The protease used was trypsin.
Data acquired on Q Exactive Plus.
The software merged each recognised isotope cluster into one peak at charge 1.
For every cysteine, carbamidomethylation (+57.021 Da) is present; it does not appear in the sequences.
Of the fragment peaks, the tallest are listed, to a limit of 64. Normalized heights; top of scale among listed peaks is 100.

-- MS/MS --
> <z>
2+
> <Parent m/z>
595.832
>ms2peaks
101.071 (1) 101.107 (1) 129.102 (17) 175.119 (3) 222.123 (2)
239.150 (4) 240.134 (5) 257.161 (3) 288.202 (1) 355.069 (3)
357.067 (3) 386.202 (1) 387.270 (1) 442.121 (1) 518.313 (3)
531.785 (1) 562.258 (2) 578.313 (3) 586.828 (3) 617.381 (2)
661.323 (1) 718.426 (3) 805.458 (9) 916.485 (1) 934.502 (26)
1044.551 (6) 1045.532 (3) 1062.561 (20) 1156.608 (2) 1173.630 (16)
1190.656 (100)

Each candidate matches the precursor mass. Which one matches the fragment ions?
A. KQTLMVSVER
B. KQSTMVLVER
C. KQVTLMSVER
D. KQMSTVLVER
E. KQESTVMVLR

E
Matched b and y ions stand at 5 for A, 5 for B, 5 for C, 5 for D and 12 for E.

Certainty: very high
Peak assignments: y1 (175.119), y2 (288.202), y3 (387.270), y4 (518.313), y5 (617.381), y6 (718.426), y7 (805.458), y8 (934.502), y9 (1062.561), y9++ (531.785), b2 (257.161), b3 (386.202), y8-H2O (916.485), y9-H2O (1044.551), y9-NH3 (1045.532), b2-H2O (239.150), b2-NH3 (240.134), a1 (101.107), precursor-H2O++ (586.828), precursor (1190.656), Imm-Q (101.071)